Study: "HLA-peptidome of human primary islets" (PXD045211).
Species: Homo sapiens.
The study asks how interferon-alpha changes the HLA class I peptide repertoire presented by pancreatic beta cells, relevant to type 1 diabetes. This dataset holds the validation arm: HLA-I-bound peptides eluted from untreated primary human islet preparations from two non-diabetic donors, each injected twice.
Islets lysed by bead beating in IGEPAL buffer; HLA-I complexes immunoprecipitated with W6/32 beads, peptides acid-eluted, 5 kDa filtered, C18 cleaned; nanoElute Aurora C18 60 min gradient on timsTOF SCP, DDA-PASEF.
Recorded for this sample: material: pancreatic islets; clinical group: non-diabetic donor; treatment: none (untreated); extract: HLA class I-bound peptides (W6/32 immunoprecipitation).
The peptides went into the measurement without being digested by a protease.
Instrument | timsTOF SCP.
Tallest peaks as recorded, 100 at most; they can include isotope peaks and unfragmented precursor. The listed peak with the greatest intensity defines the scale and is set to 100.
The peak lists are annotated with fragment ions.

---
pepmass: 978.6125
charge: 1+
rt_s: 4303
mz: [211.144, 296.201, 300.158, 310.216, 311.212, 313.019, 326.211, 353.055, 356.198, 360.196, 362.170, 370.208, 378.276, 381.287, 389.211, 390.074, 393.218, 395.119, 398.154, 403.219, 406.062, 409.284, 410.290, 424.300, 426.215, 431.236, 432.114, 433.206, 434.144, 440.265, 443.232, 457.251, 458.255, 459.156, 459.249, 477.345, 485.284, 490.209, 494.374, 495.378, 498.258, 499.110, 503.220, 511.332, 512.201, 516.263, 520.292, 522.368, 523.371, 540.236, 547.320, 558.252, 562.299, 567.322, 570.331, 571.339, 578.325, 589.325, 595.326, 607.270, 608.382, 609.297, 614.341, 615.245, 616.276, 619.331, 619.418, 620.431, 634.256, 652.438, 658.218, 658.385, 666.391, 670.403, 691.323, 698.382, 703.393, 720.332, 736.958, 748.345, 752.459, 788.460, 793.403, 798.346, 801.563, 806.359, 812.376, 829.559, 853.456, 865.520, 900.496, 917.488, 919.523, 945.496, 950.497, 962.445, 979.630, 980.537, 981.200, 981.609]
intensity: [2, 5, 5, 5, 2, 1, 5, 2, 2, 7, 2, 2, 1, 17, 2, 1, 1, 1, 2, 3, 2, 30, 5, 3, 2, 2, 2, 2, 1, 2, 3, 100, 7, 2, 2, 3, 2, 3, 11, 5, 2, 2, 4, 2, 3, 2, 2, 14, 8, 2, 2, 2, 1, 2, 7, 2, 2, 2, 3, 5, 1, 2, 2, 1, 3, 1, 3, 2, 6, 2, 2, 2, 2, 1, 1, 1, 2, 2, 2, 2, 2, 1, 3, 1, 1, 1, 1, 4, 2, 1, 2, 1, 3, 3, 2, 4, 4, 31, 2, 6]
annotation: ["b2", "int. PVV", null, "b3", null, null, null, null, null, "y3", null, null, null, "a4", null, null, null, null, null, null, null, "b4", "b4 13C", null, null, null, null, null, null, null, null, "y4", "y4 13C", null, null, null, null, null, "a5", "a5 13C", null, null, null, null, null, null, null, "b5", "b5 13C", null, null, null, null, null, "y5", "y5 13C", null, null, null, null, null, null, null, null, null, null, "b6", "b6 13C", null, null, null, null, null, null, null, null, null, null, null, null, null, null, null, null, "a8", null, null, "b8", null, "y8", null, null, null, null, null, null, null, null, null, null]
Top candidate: LPVVLPPIM (confidence 99%)
Modified residues: none; Chemical formula: C48H83N9O10S; Mass error: +7.0 ppm; Explained intensity: 54%; Bond coverage: 7 of 8; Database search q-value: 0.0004; From protein: Intersectin-2 (ITSN2, Q9NZM3); Position in protein: 95-103; Taxon: Homo sapiens